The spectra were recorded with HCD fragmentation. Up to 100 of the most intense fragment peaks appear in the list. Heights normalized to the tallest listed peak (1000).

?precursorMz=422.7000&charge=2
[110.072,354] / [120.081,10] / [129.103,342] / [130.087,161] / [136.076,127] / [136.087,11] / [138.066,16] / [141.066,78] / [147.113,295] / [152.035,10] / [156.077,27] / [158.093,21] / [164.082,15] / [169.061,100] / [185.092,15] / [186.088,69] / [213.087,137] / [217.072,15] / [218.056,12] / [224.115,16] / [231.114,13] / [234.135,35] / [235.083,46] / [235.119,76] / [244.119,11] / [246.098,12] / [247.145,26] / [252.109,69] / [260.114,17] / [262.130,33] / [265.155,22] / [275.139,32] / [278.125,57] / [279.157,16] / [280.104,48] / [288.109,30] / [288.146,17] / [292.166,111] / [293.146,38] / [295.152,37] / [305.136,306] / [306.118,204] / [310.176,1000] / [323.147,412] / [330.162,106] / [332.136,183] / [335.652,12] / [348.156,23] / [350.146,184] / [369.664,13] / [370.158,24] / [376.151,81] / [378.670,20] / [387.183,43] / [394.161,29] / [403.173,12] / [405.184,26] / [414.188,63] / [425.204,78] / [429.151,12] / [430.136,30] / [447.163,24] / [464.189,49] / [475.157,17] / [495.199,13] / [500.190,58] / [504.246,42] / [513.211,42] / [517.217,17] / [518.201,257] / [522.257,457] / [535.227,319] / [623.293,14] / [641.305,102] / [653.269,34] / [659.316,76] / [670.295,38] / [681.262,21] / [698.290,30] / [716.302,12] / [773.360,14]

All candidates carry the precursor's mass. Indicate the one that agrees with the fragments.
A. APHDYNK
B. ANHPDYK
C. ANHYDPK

B. The b and y ion matches total 4 for A, 12 for B and 9 for C.

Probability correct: 0.90
Peak assignments:
* 110.072 = immonium H
* 129.103 = y1-18
* 130.087 = y1-17
* 136.076 = immonium Y
* 147.113 = y1
* 158.093 = a2
* 169.061 = b2-17
* 185.092 = internal-PD-28
* 186.088 = b2
* 213.087 = internal-PD
* 224.115 = internal-NH-28
* 235.119 = internal-HP
* 252.109 = internal-NH
* 292.166 = y2-18
* 295.152 = a3
* 305.136 = b3-18
* 306.118 = b3-17
* 310.176 = y2
* 323.147 = b3
* 330.162 = y5(2+)
* 350.146 = internal-HPD
* 376.151 = internal-PDY
* 378.670 = y6-17(2+)
* 387.183 = y6(2+)
* 403.173 = b4-17
* 414.188 = precursor-17(2+)
* 425.204 = y3
* 464.189 = internal-NHPD
* 504.246 = y4-18
* 513.211 = internal-HPDY
* 517.217 = b5-18
* 518.201 = b5-17
* 522.257 = y4
* 535.227 = b5
* 641.305 = y5-18
* 659.316 = y5
* 670.295 = a6
* 681.262 = b6-17
* 698.290 = b6
* 773.360 = y6